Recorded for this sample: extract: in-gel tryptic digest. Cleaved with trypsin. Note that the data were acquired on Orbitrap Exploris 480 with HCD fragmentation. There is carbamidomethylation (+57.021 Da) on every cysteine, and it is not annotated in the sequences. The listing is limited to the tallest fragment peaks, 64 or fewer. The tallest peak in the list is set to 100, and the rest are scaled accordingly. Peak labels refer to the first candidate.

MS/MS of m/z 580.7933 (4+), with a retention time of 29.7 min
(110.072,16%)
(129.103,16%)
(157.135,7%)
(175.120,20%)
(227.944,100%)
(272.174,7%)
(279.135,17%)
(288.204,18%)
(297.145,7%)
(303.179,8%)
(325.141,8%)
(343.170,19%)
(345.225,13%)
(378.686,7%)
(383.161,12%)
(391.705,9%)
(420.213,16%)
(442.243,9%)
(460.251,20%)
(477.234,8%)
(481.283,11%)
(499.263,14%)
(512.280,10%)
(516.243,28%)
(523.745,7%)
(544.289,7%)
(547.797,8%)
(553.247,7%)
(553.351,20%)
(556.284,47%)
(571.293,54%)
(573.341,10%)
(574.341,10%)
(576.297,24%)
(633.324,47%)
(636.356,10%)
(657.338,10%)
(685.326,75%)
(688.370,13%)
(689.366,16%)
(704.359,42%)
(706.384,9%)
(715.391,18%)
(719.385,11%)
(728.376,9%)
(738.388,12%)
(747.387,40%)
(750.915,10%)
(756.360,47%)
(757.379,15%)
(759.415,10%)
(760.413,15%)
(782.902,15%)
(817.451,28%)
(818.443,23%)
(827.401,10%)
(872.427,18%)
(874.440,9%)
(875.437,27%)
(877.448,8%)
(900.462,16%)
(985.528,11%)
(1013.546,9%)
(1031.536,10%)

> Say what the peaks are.
Imm-H at 110.072, y1 at 175.120, y2 at 303.179, b3 at 343.170, b8^2 at 378.686, b4 at 442.243, b5 at 499.263, y9-CH4SO^2 at 544.289, b6 at 556.284, y9^2 at 576.297, b14-H2O^2 at 633.324, b7 at 685.326, y13-CH4SO^2 at 715.391, y13-H2O^2 at 738.388, y13^2 at 747.387, b8 at 756.360, y14^2 at 782.902, b9 at 827.401, y16-NH3^2 at 874.440, y7 at 900.462

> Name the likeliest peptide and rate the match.
RADVGGEAAGTAINHSHM(+15.99)LLQR
Estimated probability: 98%
Could also be: none